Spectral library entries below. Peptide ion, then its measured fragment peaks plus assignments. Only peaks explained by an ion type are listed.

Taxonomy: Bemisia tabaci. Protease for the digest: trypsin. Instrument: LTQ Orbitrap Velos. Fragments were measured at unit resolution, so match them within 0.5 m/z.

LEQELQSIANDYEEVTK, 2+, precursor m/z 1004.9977
500.27 (493)[b4]  613.30 (1074)[b5]  741.29 (958)[b6]
768.37 (1033)[y6]  769.35 (487)[y6 isotope]  828.44 (567)[b7]
883.43 (1791)[y7]  884.38 (1122)[y7 isotope]  923.33 (1515)[b8-H2O]
924.43 (921)[b8-H2O isotope]  941.36 (2252)[b8]  942.43 (814)[b8 isotope]
979.19 (494)[y8-H2O]  980.28 (839)[y8-NH3]  997.22 (1652)[y8]
1068.34 (10000)[y9]  1069.34 (5039)[y9 isotope]  1181.41 (2223)[y10]
1182.39 (1066)[y10 isotope]  1268.44 (4814)[y11]  1269.40 (2510)[y11 isotope]
1379.45 (1047)[y12-NH3]  1380.48 (567)[y12-NH3 isotope]  1396.48 (1685)[y12]
1397.38 (1326)[y12 isotope]  1509.53 (738)[y13]  1510.56 (557)[y13 isotope]
1761.54 (651)[b15]  1762.61 (826)[b15 isotope]
How sure: probable, 90%